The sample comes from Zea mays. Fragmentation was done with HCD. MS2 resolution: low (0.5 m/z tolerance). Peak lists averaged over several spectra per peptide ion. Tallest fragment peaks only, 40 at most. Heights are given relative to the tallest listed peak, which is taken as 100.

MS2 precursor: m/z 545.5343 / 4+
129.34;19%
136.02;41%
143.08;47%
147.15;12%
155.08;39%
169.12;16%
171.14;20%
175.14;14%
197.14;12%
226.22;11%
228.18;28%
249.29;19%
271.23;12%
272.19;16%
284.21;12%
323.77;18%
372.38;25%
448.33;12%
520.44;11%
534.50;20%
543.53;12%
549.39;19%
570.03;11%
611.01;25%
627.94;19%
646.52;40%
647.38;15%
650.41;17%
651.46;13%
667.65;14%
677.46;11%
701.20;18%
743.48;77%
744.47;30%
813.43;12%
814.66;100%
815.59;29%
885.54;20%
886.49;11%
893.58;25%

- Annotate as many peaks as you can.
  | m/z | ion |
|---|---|
| 175.14 | y1 +R |
| 549.39 | y5 |
| 646.52 | y6 +P |
| 323.77 | y6++ |
| 743.48 | y7 +P |
| 372.38 | y7++ |
| 543.53 | y16+++ |
| 627.94 | y19+++ +PGV |
| 171.14 | b2 +GI |
| 228.18 | b3 +G |
| 143.08 | a2 |
| 271.23 | a4 |
| 814.66 | y8 or y16++ |
| 136.02 | immonium Y |
| 647.38 | y6 isotope |
| 744.47 | y7 isotope |

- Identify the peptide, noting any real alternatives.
  GIGAPGVPGHSQGLHAPPPGGYR
Estimated probability: 0.99

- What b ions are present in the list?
  b2 and b3.

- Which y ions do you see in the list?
  y1, y5, y6, y7, y16 and y19.

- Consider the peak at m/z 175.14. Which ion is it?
  m/z 175.14 is y1: the last residue (R), charge 1+.